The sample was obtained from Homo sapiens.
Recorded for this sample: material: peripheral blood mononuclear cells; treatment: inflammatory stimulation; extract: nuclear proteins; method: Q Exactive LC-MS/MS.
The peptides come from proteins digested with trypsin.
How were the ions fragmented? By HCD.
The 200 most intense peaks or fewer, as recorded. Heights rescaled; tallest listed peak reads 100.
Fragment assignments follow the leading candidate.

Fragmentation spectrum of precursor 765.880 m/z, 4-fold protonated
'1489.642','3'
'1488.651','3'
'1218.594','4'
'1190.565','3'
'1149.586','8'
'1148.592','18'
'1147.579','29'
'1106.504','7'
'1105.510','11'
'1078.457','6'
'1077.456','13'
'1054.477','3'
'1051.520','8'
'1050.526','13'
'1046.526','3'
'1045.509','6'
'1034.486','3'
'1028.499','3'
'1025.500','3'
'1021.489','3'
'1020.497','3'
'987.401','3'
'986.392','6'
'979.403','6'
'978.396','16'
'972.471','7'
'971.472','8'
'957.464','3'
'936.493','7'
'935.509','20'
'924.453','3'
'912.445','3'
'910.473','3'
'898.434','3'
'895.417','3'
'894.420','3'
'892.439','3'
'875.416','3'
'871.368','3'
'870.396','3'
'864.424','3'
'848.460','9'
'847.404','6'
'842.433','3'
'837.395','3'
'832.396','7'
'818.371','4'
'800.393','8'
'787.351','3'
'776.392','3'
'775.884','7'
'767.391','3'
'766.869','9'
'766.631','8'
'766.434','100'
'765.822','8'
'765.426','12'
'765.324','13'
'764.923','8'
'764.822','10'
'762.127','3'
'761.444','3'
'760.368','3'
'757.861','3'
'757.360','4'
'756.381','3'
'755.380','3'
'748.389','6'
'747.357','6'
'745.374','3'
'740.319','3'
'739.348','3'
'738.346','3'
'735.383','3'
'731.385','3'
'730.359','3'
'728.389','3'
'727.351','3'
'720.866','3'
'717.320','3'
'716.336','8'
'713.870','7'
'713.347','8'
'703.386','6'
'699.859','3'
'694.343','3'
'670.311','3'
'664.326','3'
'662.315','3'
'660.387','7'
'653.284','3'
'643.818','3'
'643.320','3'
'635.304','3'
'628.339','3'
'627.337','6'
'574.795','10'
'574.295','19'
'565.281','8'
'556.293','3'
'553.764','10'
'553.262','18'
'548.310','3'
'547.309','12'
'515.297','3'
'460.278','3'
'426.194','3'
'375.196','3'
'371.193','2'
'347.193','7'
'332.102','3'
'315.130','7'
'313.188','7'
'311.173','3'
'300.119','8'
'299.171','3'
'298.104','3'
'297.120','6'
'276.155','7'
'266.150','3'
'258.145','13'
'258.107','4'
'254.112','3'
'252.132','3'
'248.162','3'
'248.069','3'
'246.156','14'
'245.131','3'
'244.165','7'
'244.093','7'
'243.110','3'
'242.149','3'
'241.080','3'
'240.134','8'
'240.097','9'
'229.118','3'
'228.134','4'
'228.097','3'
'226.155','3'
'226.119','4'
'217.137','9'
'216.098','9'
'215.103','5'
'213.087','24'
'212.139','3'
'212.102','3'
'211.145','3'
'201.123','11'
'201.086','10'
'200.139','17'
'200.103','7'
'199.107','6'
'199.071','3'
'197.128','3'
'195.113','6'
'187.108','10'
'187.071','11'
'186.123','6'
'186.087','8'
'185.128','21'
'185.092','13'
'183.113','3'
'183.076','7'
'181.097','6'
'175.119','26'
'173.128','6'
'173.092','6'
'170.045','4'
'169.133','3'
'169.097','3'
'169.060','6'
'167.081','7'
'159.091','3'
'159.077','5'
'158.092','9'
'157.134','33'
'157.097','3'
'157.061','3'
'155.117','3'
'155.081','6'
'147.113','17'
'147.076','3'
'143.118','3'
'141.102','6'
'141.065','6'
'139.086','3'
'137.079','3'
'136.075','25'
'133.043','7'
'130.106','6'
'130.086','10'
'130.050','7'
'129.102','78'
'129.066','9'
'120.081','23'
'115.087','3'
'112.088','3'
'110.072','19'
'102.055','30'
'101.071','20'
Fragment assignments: 147.113: y1 +K | 276.155: y2 +E | 347.193: y3 +A | 460.278: y4 +L | 547.309: y5 +S | 660.387: y6 +L | 761.444: y7 +T | 848.460: y8 +S | 935.509: y9 +S | 1050.526: y10 +D | 1147.579: y11 +P | 574.295: y11²⁺ | 185.128: b2 +AL | 627.337: b6 | 728.389: b7 +T | 842.433: b8 +N | 971.472: b9 +E | 1028.499: b10 +G | 643.320: b12²⁺ +KE | 699.859: b13²⁺ +L | 735.383: b14²⁺ +A | 892.439: b17²⁺ +EQG | 129.102: y1-H2O | 130.086: y1-NH3 | 258.145: y2-H2O | 565.281: y11-H2O²⁺ | 787.351: y15-NH3²⁺ | 1054.477: b20-NH3²⁺ | 157.134: a2 | 1020.497: prec³⁺ | 297.120: EQG-H2O internal | 300.119: PDS internal | 315.130: EQG internal | 101.071: imm Q | 102.055: imm E | 130.106: y1-H2O 13C | 548.310: y5 13C | 574.795: y11²⁺ 13C | 628.339: b6 13C | 643.818: b12²⁺ 13C | 972.471: b9 13C | 1148.592: y11 13C | 1149.586: y11 13C2
Plausible peptides:
* ALAKDQTNEGKELAEQGEPDSSTLSLAEK via the M+1 peak (weak)
* ALAKDQTNEGKELAEQ(deam)GEPDSSTLSLAEK (very weak)
Either deamidation, or the instrument picked a heavier isotope.
Protein match: Supervillin (SVIL, O95425) | Position in protein: 790-818 | Taxon: Homo sapiens | Observed mass: 3059.491 Da (M+1 peak)